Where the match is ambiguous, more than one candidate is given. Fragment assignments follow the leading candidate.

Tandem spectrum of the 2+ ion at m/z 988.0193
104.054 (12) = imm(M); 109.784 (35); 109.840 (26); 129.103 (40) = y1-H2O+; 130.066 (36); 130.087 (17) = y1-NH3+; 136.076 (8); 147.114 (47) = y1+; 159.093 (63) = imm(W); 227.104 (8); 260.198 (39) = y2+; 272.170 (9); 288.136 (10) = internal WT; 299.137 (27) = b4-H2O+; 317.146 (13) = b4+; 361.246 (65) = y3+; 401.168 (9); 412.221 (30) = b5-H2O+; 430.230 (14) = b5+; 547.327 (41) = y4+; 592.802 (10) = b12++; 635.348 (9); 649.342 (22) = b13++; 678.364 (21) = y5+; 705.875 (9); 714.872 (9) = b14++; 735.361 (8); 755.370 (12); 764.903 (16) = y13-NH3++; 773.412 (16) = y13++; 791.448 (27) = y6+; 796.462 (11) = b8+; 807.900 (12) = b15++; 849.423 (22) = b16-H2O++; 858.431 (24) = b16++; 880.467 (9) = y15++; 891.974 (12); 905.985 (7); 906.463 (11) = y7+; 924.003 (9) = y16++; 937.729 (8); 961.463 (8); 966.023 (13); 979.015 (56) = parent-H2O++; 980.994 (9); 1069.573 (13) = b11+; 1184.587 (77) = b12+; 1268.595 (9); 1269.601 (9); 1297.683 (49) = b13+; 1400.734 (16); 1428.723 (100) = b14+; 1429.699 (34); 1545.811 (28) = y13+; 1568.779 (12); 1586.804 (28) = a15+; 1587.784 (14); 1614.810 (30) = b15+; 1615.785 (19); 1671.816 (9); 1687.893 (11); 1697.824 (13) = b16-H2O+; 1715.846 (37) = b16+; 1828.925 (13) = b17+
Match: GASTIPLRGSEDIMWTIK [90%]
Modified residues: none
Molecular formula: C87H143N23O27S
Stretches of unproven order: G1-A2, P6-R8, G9-E11

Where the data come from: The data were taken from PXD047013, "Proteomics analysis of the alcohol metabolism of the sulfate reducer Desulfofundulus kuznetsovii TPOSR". This sample is of Desulfofundulus sp. TPOSR origin. The sample: strain: TPOSR (DSM 110707); genome: GCF_011393055.1; material: cells; treatment: methanol (20 mM) as electron donor; time: mid-exponential phase. Enzyme: trypsin. Mass spectrometer: Orbitrap Exploris 480. Fragmentation method: HCD.